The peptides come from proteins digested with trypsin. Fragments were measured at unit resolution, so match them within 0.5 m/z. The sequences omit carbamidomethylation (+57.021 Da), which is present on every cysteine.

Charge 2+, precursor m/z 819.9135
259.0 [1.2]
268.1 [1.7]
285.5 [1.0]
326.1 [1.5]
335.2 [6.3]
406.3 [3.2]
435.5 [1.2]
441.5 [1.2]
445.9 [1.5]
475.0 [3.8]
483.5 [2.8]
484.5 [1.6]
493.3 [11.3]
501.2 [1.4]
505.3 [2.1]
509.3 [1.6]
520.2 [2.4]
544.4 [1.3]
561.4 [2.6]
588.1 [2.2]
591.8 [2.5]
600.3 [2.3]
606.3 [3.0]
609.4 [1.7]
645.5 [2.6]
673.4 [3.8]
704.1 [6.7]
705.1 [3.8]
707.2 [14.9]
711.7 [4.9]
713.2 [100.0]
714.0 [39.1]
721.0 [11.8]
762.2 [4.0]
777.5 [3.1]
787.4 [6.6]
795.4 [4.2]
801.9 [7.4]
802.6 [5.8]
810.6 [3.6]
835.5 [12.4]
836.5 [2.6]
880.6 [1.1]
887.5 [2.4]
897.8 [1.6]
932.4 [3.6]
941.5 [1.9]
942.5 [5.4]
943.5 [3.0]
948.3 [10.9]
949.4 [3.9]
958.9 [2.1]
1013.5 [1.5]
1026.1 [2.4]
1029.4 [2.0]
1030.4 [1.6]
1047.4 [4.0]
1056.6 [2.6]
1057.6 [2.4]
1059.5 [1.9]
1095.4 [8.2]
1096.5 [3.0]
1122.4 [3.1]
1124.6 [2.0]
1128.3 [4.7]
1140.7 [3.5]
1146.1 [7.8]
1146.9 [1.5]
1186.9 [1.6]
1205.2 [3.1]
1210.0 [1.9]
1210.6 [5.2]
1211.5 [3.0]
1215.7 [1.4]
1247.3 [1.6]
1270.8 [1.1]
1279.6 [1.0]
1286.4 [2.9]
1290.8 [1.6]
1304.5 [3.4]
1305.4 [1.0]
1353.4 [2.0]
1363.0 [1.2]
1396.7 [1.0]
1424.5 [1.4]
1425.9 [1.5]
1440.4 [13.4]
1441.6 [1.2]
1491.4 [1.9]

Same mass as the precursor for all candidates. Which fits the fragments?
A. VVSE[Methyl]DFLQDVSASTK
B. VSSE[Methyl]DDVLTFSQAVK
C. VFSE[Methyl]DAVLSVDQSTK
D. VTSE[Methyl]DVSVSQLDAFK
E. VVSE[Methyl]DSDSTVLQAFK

Option: A; peptide: VVSE[Methyl]DFLQDVSASTK.

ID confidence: 90%
Explained peaks:
335.2  y_3
406.3  y_4
493.3  y_5
673.4  b_6-H2O
707.2  y_7
721.0  y_13 2+
835.5  y_8
836.5  y_8 iso1
932.4  b_8
948.3  y_9
949.4  y_9 iso1
1029.4  b_9-H2O
1047.4  b_9
1095.4  y_10
1096.5  y_10 iso1
1128.3  b_10-H2O
1210.6  y_11
1211.5  y_11 iso1
1286.4  b_12-H2O
1304.5  b_12
1305.4  b_12 iso1
1440.4  y_13
1441.6  y_13 iso1